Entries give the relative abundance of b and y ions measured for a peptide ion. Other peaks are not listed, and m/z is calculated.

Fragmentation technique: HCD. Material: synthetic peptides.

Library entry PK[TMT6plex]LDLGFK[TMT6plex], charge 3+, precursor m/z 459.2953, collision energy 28
228.163 [5%] (b2²⁺); 262.176 [3%] (y2²⁺); 284.705 [10%] (b3²⁺); 342.218 [100%] (b4²⁺); 347.228 [3%] (y4²⁺);
376.276 [26%] (y1); 398.760 [13%] (b5²⁺); 427.271 [7%] (b6²⁺); 455.318 [23%] (b2); 500.805 [2%] (b7²⁺);
523.344 [22%] (y2); 568.402 [4%] (b3); 580.366 [63%] (y3); 639.913 [5%] (y7²⁺); 683.429 [12%] (b4);
693.450 [15%] (y4); 808.477 [6%] (y5)

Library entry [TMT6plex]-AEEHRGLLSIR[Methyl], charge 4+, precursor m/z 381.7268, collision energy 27
151.613 [1%] (y2²⁺); 189.135 [20%] (y1); 195.129 [5%] (y3²⁺); 284.822 [12%] (b5³⁺); 301.207 [44%] (b1);
302.219 [21%] (y2); 303.830 [9%] (b6³⁺); 322.538 [47%] (y8³⁺); 341.524 [18%] (b7³⁺); 348.679 [8%] (b4²⁺);
365.552 [17%] (y9³⁺); 379.219 [6%] (b8³⁺); 389.251 [100%] (y3); 408.230 [2%] (b9³⁺); 414.774 [42%] (y7²⁺);
426.730 [3%] (b5²⁺); 430.250 [98%] (b2); 455.241 [23%] (b6²⁺); 483.304 [100%] (y8²⁺); 502.335 [15%] (y4);
511.783 [81%] (b7²⁺); 547.825 [16%] (y9²⁺); 559.292 [30%] (b3); 568.325 [11%] (b8²⁺); 611.841 [4%] (b9²⁺);
612.346 [13%] (y10²⁺)

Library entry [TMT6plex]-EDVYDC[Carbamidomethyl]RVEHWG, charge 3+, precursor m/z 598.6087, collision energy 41
262.119 [12%] (y2); 359.213 [15%] (b1); 399.178 [9%] (y3); 474.240 [100%] (b2); 528.220 [5%] (y4);
573.308 [43%] (b3); 584.269 [38%] (b7²⁺); 633.803 [13%] (b8²⁺); 698.324 [56%] (b9²⁺); 736.371 [21%] (b4);
766.854 [11%] (b10²⁺); 851.398 [94%] (b5); 943.420 [5%] (y7); 1011.429 [8%] (b6); 1058.447 [3%] (y8);
1221.511 [3%] (y9); 1395.641 [3%] (b9)

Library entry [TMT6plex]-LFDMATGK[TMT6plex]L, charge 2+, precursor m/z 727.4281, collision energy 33
343.254 [51%] (b1); 489.360 [6%] (y2); 490.323 [19%] (b2); 546.381 [18%] (y3); 605.350 [100%] (b3);
647.429 [27%] (y4); 661.881 [41%] (b8²⁺); 736.390 [19%] (b4); 807.427 [14%] (b5); 849.507 [74%] (y6);
908.475 [11%] (b6); 964.534 [22%] (y7); 1111.602 [37%] (y8)

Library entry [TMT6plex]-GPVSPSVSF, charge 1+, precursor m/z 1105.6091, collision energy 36
166.086 [1%] (y1); 253.118 [6%] (y2); 287.192 [66%] (b1); 384.244 [22%] (b2); 483.313 [91%] (b3);
536.271 [9%] (y5); 570.345 [100%] (b4); 623.304 [3%] (y6); 667.398 [3%] (b5); 754.430 [44%] (b6);
819.425 [2%] (y8); 853.498 [13%] (b7); 940.530 [5%] (b8)

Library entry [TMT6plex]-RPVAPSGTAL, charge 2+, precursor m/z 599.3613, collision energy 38
132.102 [20%] (y1); 203.139 [30%] (y2); 304.187 [2%] (y3); 361.208 [1%] (y4); 375.745 [11%] (b5²⁺);
386.271 [18%] (b1); 419.261 [11%] (b6²⁺); 447.772 [27%] (b7²⁺); 498.295 [100%] (b8²⁺); 533.814 [59%] (b9²⁺);
545.293 [13%] (y6); 582.393 [5%] (b3); 616.330 [4%] (y7); 653.430 [18%] (b4); 812.451 [2%] (y9);
837.514 [5%] (b6); 894.536 [12%] (b7); 995.584 [11%] (b8); 1066.621 [5%] (b9)

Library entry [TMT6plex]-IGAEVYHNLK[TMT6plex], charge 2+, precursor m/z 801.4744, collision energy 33
343.254 [65%] (b1); 376.276 [100%] (y1); 400.276 [27%] (b2); 471.313 [25%] (b3); 489.360 [57%] (y2);
500.277 [10%] (b7²⁺); 557.298 [12%] (b8²⁺); 600.355 [86%] (b4); 603.403 [77%] (y3); 630.351 [19%] (y9²⁺);
699.424 [75%] (b5); 740.462 [72%] (y4); 862.487 [66%] (b6); 903.525 [56%] (y5); 999.546 [39%] (b7);
1002.593 [30%] (y6); 1113.589 [38%] (b8); 1131.636 [22%] (y7); 1202.673 [9%] (y8); 1226.673 [19%] (b9);
1259.695 [52%] (y9)

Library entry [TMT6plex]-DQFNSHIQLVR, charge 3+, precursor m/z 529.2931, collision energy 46
175.119 [87%] (y1); 258.169 [2%] (y4²⁺); 274.187 [15%] (y2); 345.197 [83%] (b1); 383.240 [4%] (y6²⁺);
387.271 [19%] (y3); 473.256 [100%] (b2); 479.733 [6%] (b6²⁺); 515.330 [42%] (y4); 620.324 [33%] (b3);
621.341 [8%] (y10²⁺); 628.414 [42%] (y5); 706.380 [13%] (b10²⁺); 734.367 [38%] (b4); 765.473 [8%] (y6);
821.399 [19%] (b5); 852.505 [4%] (y7); 966.548 [2%] (y8)

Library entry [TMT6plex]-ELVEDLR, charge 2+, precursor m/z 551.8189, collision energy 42
175.119 [30%] (y1); 288.203 [100%] (y2); 359.213 [21%] (b1); 403.230 [3%] (y3); 472.297 [18%] (b2);
571.365 [10%] (b3); 700.408 [6%] (b4); 744.425 [3%] (y6); 815.435 [16%] (b5)